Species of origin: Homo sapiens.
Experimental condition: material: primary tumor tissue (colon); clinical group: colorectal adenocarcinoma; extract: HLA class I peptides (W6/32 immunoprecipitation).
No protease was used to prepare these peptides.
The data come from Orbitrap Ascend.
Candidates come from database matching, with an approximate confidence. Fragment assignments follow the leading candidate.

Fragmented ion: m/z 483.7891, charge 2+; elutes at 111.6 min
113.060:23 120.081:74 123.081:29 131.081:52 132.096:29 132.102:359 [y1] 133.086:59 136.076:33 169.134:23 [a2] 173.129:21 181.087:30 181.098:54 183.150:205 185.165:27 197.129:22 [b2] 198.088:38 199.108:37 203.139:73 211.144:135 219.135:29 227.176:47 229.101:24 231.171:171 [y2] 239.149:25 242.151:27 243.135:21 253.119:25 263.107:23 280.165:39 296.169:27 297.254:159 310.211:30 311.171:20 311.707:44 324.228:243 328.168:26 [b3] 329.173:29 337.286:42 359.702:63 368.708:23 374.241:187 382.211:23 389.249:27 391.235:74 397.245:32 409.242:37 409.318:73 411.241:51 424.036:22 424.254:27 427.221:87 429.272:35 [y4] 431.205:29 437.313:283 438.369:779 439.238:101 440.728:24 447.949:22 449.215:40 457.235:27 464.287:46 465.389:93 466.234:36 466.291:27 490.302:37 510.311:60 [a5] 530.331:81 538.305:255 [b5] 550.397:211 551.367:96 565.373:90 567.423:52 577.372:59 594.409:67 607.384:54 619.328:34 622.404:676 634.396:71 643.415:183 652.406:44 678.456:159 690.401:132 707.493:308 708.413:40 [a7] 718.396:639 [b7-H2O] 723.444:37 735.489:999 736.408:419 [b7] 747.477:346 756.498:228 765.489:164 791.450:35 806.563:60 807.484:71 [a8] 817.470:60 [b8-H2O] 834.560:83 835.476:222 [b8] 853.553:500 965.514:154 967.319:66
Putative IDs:
#1 VPMPLPTVL | 95%
Theoretical neutral mass: 965.5620 Da
Explained intensity: 21%
Cleavages seen: 5 of 8
Source protein: DmX-like protein 2 (DMXL2, Q8TDJ6)
Position in protein: 482-490
Organism: Homo sapiens
Neutral mass: 965.564 Da
Residues the ladder does not order: V1-P2, P4-L5, P6-T7